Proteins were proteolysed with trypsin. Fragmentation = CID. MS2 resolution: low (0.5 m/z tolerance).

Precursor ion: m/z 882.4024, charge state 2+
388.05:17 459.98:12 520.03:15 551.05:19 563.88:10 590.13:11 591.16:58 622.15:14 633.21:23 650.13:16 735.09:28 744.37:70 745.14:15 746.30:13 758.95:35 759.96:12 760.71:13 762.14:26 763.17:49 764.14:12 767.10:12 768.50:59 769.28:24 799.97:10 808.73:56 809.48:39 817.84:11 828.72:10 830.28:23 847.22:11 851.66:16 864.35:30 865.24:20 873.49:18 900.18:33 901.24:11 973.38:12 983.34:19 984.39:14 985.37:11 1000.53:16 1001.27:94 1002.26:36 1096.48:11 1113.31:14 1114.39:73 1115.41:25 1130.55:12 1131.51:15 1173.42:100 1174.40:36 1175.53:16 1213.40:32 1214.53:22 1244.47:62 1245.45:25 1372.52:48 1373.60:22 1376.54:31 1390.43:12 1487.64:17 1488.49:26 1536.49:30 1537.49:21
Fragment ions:
y4: 520.03
y5 +A: 591.16
y7 +GD: 763.17
y8 +H: 900.18
y9 +T: 1001.27
y10 +I: 1114.39
y11 +V: 1213.40
y12 +Y: 1376.54
y13 +C[Carbamidomethyl]: 1536.49
b3 +NIC[Carbamidomethyl]: 388.05
b4 +Y: 551.05
b5 +V: 650.13
b7 +IT: 864.35
b10 +HGD: 1173.42
b11 +A: 1244.47
b12 +K: 1372.52
b13 +D: 1487.64
b13²⁺: 744.37
b14²⁺ +Q[Deamidated]: 808.73
b5-NH3: 633.21
b7-NH3: 847.22
b8-H2O: 983.34
a5: 622.15
a8: 973.38
parent-H2O²⁺: 873.49
y7 iso1: 764.14
b7 iso1: 865.24
y8 iso1: 901.24
b8-H2O iso1: 984.39
y9 iso1: 1002.26
y10 iso1: 1115.41
b10 iso1: 1174.40
y11 iso1: 1214.53
b11 iso1: 1245.45
b12 iso1: 1373.60
y13 iso1: 1537.49
Possible peptides: {"NIC[Carbamidomethyl]YVITHGDAKDQ[Deamidated]E": "probable, 95%"}
Modifications: carbamidomethylation on C3 and deamidation on Q14
Elemental formula: C74H114N20O28S
Error: +4.0 ppm
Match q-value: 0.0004
Residues the ladder does not order: N1-I2, G9-D10